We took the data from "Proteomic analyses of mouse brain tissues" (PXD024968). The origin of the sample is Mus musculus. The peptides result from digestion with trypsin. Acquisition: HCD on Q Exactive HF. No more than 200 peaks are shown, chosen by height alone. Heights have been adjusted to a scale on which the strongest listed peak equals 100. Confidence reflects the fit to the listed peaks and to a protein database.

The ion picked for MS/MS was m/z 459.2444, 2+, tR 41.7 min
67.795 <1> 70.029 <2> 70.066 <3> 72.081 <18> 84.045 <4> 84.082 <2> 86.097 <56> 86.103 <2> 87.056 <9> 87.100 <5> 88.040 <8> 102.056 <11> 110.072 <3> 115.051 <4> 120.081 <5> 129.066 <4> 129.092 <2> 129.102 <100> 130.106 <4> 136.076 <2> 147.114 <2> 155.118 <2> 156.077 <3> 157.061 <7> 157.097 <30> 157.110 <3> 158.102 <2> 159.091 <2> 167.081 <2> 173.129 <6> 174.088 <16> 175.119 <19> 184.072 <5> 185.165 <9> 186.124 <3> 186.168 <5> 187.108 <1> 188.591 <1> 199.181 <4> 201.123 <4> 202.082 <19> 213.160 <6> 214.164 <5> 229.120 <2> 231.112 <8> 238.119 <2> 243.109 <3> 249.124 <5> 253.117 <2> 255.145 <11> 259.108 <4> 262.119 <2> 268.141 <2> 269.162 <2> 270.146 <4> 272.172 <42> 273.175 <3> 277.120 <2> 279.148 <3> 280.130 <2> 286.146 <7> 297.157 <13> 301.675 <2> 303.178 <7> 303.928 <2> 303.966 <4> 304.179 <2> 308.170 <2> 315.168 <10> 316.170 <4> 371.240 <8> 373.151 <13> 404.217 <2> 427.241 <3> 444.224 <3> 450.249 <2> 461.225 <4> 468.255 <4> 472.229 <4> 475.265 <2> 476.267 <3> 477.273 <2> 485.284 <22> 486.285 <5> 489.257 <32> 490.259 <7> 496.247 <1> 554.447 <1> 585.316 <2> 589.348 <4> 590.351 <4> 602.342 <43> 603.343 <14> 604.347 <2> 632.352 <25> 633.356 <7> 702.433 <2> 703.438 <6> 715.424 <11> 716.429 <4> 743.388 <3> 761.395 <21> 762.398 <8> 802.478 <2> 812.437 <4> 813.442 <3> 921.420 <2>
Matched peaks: 70.066 is Imm-P | 72.081 is Imm-V | 84.045 is Imm-E-H2O | 87.056 is Imm-N | 102.056 is Imm-E | 120.081 is Imm-F | 129.102 is a2 | 130.106 is a2 13C | 157.097 is b2 | 157.110 is y1-H2O | 158.102 is b2 13C | 175.119 is y1 | 201.123 is int VE-CO | 229.120 is int VE | 249.124 is int EF-CO | 255.145 is y2-NH3 | 259.108 is int EF-H2O | 262.119 is int FN | 272.172 is y2 | 273.175 is y2 13C | 277.120 is int EF | 308.170 is y5-NH3++ | 371.240 is y3 | 468.255 is y4-NH3 | 485.284 is y4 | 486.285 is y4 13C | 632.352 is y5 | 633.356 is y5 13C | 743.388 is y6-H2O | 761.395 is y6 | 762.398 is y6 13C
Best candidate: GVEFNVPR, probability 0.99
Mods: none | Elemental formula: C41H64N12O12 | Monoisotopic mass: 916.4767 Da | Precursor error: -2.6 ppm | Bond coverage: 6 of 7 | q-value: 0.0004 | Protein: Titin (Ttn, A2ASS6) | Observed mass: 916.474 Da | Order not fixed by the main ion series: G1-V2
Probable second peptide in the scan: NSILWQR (2+, m/z 458.75): 202.082 is b2 | 303.178 is y2 | 315.168 is b3 | 489.257 is y3 | 602.342 is y4 | 715.424 is y5